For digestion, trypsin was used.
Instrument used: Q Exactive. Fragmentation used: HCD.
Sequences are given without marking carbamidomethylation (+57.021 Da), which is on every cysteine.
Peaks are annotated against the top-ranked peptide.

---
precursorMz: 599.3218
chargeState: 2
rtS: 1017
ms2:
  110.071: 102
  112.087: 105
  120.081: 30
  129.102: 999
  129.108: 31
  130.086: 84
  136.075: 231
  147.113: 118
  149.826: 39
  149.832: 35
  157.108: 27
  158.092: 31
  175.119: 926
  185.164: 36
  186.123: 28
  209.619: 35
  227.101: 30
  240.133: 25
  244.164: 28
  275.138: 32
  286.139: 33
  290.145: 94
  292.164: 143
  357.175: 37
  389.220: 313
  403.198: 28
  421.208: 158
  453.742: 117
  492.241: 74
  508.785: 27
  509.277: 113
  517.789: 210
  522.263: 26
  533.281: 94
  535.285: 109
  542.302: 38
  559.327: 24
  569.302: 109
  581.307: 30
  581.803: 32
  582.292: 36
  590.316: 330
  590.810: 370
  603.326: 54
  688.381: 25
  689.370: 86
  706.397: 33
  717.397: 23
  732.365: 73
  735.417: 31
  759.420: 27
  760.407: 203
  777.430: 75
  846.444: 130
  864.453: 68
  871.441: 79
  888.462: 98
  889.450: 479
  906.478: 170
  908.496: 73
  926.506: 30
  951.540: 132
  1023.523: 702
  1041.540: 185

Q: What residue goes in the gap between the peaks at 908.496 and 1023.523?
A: Here the gap is 115.027, a match for aspartate (D) with its residue mass of 115.027.

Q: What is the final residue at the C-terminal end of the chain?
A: Arginine (R)

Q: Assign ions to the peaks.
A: 175.119 is y1 | 1023.523 is b8 | 889.450 is y7-NH3 | 590.810 is precursor-NH3 2+ | 590.316 is precursor-H2O 2+ | 389.220 is y6 2+ | 136.075 is imm. Y | 517.789 is y8 2+ | 760.407 is y6-NH3 | 906.478 is y7 | 421.208 is b3 | 292.164 is b2 | 453.742 is y7 2+ | 509.277 is y8-NH3 2+ | 112.087 is imm. R-NH3 | 888.462 is y7-H2O | 290.145 is y2 | 689.370 is y5-NH3 | 777.430 is y6 | 492.241 is b4 | 908.496 is b7 | 542.302 is y4-NH3 | 706.397 is y5 | 275.138 is b2-NH3 | 158.092 is y1-NH3 | 120.081 is imm. F | 403.198 is b3-H2O | 157.108 is y1-H2O | 508.785 is y8-H2O 2+ | 759.420 is y6-H2O | 688.381 is y5-H2O | 559.327 is y4

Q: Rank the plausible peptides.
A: YKEAFLRDR (firm, 99%)

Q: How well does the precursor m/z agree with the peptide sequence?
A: Compared with the calculated m/z (599.3224), the error amounts to -1.0 ppm.

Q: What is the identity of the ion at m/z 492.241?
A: Peak m/z 492.241 -> b4: the first 4 residues (YKEA), charge 1+.

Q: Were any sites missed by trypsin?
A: 2 (after K2 and R7).